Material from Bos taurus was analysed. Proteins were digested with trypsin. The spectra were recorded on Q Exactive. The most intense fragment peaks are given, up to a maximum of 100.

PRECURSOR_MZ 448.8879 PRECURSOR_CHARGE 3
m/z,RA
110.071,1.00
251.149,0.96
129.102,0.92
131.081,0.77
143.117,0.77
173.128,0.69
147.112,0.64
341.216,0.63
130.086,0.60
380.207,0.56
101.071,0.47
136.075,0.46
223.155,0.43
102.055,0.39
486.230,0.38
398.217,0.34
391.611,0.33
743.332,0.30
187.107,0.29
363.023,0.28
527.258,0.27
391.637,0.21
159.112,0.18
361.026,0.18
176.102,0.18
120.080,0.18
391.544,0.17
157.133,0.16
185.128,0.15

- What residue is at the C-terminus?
  That is lysine (K).

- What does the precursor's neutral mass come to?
  By the relation M = (m/z − 1.00728) × 3, M is 1343.642 Da.

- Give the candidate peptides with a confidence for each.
  HLFETDVQNNK - near certain

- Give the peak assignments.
  110.071 immonium H, 251.149 b2, 129.102 y1-H2O, 131.081 y2++, 147.112 y1, 130.086 y1-NH3, 380.207 b3-H2O, 101.071 immonium Q, 223.155 a2, 102.055 immonium E, 486.230 y4-NH3, 398.217 b3, 743.332 b6, 527.258 b4, 120.080 immonium F

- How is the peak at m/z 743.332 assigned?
  At m/z 743.332 the ion is b6, which denotes the first 6 residues (HLFETD), charge 1+.

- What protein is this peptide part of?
  MAGUK p55 subfamily member 7 (MPP7, A6QQZ7), residues 423 to 433.

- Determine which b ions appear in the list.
  b2, b3, b4 and b6.

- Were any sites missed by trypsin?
  None present.